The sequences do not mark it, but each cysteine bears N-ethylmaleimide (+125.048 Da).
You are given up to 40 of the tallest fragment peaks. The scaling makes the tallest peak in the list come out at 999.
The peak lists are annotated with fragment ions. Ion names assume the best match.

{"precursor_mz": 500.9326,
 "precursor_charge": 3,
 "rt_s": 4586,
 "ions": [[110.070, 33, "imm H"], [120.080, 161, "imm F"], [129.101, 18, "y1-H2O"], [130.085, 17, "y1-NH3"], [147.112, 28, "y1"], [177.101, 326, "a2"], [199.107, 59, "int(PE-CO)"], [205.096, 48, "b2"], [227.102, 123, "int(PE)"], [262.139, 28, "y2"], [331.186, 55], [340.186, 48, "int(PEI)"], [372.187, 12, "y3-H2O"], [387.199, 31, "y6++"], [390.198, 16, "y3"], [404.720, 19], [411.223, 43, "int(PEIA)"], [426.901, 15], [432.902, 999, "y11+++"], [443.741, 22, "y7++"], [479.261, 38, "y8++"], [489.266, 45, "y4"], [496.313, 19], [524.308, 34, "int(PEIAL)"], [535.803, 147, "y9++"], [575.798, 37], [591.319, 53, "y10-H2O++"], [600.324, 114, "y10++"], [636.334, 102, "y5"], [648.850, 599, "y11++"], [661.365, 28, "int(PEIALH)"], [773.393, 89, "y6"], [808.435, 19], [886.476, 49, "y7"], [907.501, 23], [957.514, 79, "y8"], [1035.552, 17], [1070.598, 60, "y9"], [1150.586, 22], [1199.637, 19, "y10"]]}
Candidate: GFPEIALHFVQDK [99%]
Modifications: none; Intensity explained: 94%; Backbone bonds with an ion: 11 of 12; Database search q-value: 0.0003; Order taken from the database: G1-F2

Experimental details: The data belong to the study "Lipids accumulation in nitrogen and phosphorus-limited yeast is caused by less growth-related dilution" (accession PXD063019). Species in the dataset: Yarrowia lipolytica and Rhodotorula toruloides. The sample: strain: IFO0880; material: cells; method: label-free data-dependent acquisition, Orbitrap Fusion Lumos. Enzyme used for proteolysis: trypsin. Acquired with HCD fragmentation.